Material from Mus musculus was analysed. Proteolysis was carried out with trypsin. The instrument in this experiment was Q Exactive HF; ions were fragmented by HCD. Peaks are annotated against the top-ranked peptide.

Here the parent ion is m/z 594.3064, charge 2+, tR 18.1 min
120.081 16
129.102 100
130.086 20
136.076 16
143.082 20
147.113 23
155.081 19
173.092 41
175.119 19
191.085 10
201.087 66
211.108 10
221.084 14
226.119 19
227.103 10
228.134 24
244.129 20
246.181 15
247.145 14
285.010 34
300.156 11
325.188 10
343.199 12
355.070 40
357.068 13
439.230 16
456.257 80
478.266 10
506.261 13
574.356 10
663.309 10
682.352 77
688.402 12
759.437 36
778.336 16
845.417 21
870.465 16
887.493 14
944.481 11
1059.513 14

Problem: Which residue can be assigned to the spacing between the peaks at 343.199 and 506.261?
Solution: Subtraction gives 163.062, which matches the residue mass of tyrosine (Y) (163.063).

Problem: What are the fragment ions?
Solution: 136.08 -> imm(Y), 175.12 -> y1, 226.12 -> b2-H2O, 227.10 -> b2-NH3, 244.13 -> b2, 325.19 -> b3-H2O, 343.20 -> b3, 439.23 -> y4-NH3, 456.26 -> y4, 478.27 -> a4, 506.26 -> b4, 682.35 -> y6, 845.42 -> y7, 944.48 -> y8, 1059.51 -> y9

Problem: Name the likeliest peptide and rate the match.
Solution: KDVYPEPPSR
Conf.: secure